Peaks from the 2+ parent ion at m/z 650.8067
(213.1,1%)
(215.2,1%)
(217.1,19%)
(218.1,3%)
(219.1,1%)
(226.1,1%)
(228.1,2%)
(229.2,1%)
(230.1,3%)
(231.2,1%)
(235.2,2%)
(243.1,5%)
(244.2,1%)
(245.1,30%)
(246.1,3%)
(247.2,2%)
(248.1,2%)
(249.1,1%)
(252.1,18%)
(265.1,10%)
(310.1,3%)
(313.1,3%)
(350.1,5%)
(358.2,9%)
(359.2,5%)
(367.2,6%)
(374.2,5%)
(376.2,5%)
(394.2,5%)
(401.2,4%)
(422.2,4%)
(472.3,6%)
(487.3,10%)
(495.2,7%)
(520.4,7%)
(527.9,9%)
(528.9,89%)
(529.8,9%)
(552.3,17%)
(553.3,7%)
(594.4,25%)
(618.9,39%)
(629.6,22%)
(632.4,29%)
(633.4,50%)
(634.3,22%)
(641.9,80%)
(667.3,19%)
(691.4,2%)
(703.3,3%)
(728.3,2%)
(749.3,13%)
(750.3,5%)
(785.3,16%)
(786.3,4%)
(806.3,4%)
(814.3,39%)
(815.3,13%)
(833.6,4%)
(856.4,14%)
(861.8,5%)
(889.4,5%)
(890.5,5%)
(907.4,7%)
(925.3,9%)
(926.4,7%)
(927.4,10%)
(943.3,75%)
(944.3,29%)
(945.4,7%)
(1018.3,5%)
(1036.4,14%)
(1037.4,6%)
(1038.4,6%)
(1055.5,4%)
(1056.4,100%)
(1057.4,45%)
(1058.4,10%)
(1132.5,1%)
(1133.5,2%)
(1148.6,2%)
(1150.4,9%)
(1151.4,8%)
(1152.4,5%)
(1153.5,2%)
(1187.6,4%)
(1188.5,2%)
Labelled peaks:
- a2+, 217.1
- b2+, 245.1
- y2-NH3+, 248.1
- y2+, 265.1
- b3+, 358.2
- y3-H2O+, 376.2
- y3+, 394.2
- y8++, 472.3
- b4+, 487.3
- y4+, 495.2
- y9++, 528.9
- y5+, 552.3
- y5+ isotope, 553.3
- y10++, 594.4
- precursor-H2O++, 641.9
- y6+, 667.3
- b6+, 749.3
- b6+ isotope, 750.3
- b7+, 806.3
- y7+, 814.3
- y7+ isotope, 815.3
- b8-H2O+, 889.4
- b8+, 907.4
- y8-H2O+, 925.3
- y8+, 943.3
- y8+ isotope, 944.3
- b9-H2O+, 1018.3
- b9+, 1036.4
- b9+ isotope, 1037.4
- y9-H2O+, 1038.4
- y9+, 1056.4
- y9+ isotope, 1057.4
- b10-H2O+, 1132.5
- b10+, 1150.4
- y10+, 1187.6
- y10+ isotope, 1188.5
Best hit: LMIEM[+15.9949]DGTENK[+4.0251], confident, 99%
Chemical formula: C52H85[2H]4N13O21S2
Precursor error: +0.0 ppm
Explained intensity: 66%
Backbone bonds with an ion: 10 of 10
Protein: Alpha-enolase (ENO1, P06733)
Protein's organism: Homo sapiens
Observed mass: 1299.599 Da
Residues the ladder does not order: none

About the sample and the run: Organism(s): Homo sapiens. Experimental condition: strain: 293T; material: cell lysate; extract: streptavidin affinity purification. The digestion used trypsin. Acquired on LTQ Orbitrap Velos. Expect fragment mass errors of up to 0.5 m/z.